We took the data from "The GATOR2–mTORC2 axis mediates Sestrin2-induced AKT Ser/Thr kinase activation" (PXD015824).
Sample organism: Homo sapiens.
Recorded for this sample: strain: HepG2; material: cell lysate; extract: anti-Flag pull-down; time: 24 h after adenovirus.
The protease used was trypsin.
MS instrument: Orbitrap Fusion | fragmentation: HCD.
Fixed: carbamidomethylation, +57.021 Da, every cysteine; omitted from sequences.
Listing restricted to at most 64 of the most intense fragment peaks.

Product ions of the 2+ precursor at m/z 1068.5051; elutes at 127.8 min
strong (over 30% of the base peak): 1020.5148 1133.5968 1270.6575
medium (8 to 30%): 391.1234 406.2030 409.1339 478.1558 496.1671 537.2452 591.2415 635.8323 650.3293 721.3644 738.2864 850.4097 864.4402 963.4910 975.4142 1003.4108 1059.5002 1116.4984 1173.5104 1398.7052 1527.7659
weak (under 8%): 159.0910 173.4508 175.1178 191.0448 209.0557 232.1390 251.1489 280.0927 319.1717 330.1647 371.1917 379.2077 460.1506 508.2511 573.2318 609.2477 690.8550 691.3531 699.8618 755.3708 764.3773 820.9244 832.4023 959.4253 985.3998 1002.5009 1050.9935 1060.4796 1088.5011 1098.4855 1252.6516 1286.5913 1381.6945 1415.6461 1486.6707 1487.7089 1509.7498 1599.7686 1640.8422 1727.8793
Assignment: EGAESLEQHLGLEALMSSGR with a sodium ion in place of a proton (+21.982 Da) (unlocalised) (prob. 0.90)
Protein: Sestrin-2 (SESN2, P58004)
Taxon: Homo sapiens
Observed mass: 2134.996 Da
Annotation: 175.1178 is y1, 191.0448 is b2-H2O, 209.0557 is b2, 232.1390 is y2, 251.1489 is internal-HL, 280.0927 is b3, 319.1717 is y3, 330.1647 is internal-ESL, 371.1917 is internal-LEQ, 379.2077 is internal-QHL, 391.1234 is b4-H2O, 406.2030 is y4, 409.1339 is b4, 478.1558 is b5-H2O, 496.1671 is b5, 508.2511 is internal-LEQH, 537.2452 is y5, 591.2415 is b6-H2O, 609.2477 is b6, 635.8323 is y12(2+), 650.3293 is y6, 690.8550 is y13-H2O(2+), 691.3531 is y13-NH3(2+), 699.8618 is y13(2+), 721.3644 is y7, 738.2864 is b7, 755.3708 is y14-H2O(2+), 764.3773 is y14(2+), 820.9244 is y15(2+), 832.4023 is y8-H2O, 850.4097 is y8, 864.4402 is y16(2+), 963.4910 is y9, 975.4142 is a9, 985.3998 is b9-H2O, 1002.5009 is y10-H2O, 1003.4108 is b9, 1020.5148 is y10, 1059.5002 is precursor-H2O(2+), 1088.5011 is a10, 1098.4855 is b10-H2O, 1116.4984 is b10, 1133.5968 is y11, 1173.5104 is b11, 1252.6516 is y12-H2O, 1270.6575 is y12, 1286.5913 is b12, 1381.6945 is y13-NH3, 1398.7052 is y13, 1415.6461 is b13, 1486.6707 is b14, 1509.7498 is y14-H2O, 1527.7659 is y14, 1599.7686 is b15, 1640.8422 is y15, 1727.8793 is y16